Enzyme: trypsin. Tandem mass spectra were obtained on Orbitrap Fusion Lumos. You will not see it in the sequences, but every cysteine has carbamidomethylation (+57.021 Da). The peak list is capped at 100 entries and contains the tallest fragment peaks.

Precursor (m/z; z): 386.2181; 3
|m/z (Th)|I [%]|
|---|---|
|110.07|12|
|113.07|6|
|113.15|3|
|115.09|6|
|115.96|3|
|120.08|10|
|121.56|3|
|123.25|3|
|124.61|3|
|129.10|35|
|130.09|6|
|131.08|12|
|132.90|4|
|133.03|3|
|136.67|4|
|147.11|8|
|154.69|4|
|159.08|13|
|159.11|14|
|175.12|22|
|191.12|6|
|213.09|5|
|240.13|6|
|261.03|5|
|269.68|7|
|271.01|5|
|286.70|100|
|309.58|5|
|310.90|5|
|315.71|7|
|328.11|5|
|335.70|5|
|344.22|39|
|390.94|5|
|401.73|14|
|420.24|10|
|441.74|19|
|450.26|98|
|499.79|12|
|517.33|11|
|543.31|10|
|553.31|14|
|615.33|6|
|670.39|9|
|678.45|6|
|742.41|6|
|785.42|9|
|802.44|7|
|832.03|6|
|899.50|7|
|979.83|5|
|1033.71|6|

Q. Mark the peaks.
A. 175.12 [y_1] | 286.70 [y_4^2] | 344.22 [y_5^2] | 802.44 [y_6] | 401.73 [y_6^2] | 899.50 [y_7] | 450.26 [y_7^2] | 499.79 [y_8^2] | 543.31 [y_9^2] | 159.08 [b_2] | 670.39 [y_5-NH3] | 335.70 [y_5-NH3^2] | 785.42 [y_6-NH3] | 441.74 [y_7-NH3^2] | 240.13 [b_3-H2O] | 131.08 [a_2] | 213.09 [internal PD] | 328.11 [internal PDD]

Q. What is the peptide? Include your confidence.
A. ASVPDDKRLR
Conf.: near certain, 99%

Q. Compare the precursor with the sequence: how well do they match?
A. theoretical_mz=386.2193; error=-3.1 ppm.

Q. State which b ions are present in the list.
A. b2.